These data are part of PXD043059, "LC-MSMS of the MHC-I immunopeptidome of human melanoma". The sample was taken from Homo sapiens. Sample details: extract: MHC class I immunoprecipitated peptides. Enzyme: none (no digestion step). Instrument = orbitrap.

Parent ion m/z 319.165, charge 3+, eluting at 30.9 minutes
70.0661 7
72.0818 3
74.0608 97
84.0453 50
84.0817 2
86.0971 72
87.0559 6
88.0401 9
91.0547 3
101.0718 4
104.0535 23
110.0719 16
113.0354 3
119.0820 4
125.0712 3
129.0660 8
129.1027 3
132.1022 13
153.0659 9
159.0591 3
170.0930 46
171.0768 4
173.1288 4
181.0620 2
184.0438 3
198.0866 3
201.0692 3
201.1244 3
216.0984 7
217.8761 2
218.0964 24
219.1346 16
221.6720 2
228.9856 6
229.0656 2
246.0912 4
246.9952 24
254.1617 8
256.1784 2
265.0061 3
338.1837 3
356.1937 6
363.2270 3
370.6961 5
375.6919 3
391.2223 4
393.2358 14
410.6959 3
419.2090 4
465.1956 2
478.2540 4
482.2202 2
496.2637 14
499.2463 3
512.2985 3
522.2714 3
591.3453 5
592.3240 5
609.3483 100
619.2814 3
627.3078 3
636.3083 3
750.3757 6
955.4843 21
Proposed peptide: TNMPRHSL
Confidence in the match: 99%
Bond coverage: 6 of 7; Source protein: Delta and Notch-like epidermal growth factor-related receptor (DNER, Q8NFT8); Organism: Homo sapiens; Precursor neutral mass: 954.473 Da
Explained peaks:
- imm(P), 70.0661
- a1, 74.0608
- imm(L/I), 86.0971
- imm(N), 87.0559
- imm(M), 104.0535
- imm(H), 110.0719
- y1, 132.1022
- b2-H2O, 198.0866
- y2-H2O, 201.1244
- b2, 216.0984
- int NM-CO, 218.0964
- y2, 219.1346
- int NM, 246.0912
- int PR, 254.1617
- y3-H2O, 338.1837
- y3, 356.1937
- y6 2+, 370.6961
- int PRH, 391.2223
- y7-NH3 2+, 419.2090
- int PRHS, 478.2540
- int NMPR, 499.2463
- y4, 512.2985
- y5-NH3, 592.3240
- y5, 609.3483
- p, 955.4843